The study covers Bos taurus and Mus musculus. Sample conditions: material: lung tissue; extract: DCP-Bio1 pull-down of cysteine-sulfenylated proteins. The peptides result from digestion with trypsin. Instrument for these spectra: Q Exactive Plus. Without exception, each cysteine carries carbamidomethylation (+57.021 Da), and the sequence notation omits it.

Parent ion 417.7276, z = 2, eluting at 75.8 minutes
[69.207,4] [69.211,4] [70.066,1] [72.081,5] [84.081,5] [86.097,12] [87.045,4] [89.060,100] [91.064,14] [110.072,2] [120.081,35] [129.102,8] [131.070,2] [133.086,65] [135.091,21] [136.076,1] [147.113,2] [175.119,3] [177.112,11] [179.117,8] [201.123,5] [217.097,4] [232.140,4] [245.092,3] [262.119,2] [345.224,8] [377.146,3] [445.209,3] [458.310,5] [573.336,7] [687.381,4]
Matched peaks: 175.12 is y1 +R, 232.14 is y2 +G, 345.22 is y3 +L, 458.31 is y4 +I, 573.34 is y5 +D, 687.38 is y6 +N, 262.12 is b2 +FN, 377.15 is b3 +D, 245.09 is b2-NH3, 86.10 is L/I immonium, 120.08 is F immonium
Plausible peptides:
#1 FNDILGR [very strong, 99%]
Modified residues: none
Monoisotopic mass: 833.4396 Da
Precursor mass error: +1.3 ppm
Bond coverage: 6 of 6
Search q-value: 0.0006